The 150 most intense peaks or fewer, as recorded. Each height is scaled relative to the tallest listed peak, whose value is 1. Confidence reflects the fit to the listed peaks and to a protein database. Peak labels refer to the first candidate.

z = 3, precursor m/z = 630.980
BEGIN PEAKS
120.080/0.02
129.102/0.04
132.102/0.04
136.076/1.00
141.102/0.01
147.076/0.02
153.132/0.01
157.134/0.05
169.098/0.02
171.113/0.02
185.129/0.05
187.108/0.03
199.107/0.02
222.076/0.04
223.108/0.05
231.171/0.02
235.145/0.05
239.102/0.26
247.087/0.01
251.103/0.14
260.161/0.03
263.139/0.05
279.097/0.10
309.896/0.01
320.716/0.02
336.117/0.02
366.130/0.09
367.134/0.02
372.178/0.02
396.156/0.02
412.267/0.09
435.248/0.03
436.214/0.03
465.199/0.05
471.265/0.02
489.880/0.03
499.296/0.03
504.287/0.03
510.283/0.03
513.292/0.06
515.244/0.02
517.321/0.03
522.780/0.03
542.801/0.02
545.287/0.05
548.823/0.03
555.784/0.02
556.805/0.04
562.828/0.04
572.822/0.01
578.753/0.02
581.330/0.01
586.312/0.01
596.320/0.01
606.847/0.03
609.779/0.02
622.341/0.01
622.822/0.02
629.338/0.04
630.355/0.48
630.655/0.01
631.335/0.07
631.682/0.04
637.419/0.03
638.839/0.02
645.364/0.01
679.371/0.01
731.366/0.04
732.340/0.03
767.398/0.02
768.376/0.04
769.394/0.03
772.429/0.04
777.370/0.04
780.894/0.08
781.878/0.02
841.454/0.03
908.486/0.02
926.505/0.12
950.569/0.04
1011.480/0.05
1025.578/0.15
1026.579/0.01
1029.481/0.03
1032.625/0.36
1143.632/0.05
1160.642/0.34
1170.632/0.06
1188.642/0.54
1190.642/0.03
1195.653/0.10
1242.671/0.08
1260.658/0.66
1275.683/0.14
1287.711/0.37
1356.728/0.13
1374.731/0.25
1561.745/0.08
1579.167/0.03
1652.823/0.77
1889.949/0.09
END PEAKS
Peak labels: imm. Y 136.076, a2 157.134, internal VS-18 169.098, b2 185.129, internal VS 187.108, internal SY-28 223.108, internal VY-28 235.145, y2 239.102, internal SY 251.103, internal VY 263.139, internal YD 279.097, y3-18 336.117, internal SYD 366.130, internal SYD iso1 367.134, b4 412.267, internal SDVY 465.199, b10-18^2 504.287, b10^2 513.292, internal PKSSD 515.244, b11-17^2 586.312, b6 637.419, b13-17^2 679.371, b14^2 769.394, b9-18 908.486, b9 926.505, b10 1025.578, b10 iso1 1026.579, a11 1160.642, b11-18 1170.632, b11 1188.642, b12 1287.711, b13-18 1356.728, b13 1374.731, b15 1652.823
Interpretation: ALARPKSSDVYVSYDYG
Probability correct: 0.99
Theoretical neutral mass: 1889.9159 Da
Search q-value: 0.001
Source protein: Sortilin-related receptor (SORL1, Q92673)
Position in protein: 126-142
Protein's organism: Homo sapiens
Observed mass: 1889.918 Da
Stretches of unproven order: A1-L2, A3-R4, P5-K6, S7-D9, Y16-G17

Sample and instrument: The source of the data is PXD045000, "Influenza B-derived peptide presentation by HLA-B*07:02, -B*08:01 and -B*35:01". Sample origin: Homo sapiens. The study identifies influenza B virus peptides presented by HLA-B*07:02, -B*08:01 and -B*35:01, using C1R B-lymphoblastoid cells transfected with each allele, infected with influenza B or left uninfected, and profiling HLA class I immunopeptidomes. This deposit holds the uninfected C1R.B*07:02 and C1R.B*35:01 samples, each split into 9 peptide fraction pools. Experimental condition: strain: C1R.B*07:02; material: B-lymphoblastoid cells; genotype: transfected with HLA-B*07:02; treatment: uninfected; extract: HLA class I peptides immunopurified with W6/32 antibody; fraction: pool 5. Was there a digestion step? No, the peptides were measured without protease treatment. Data acquired on Q Exactive.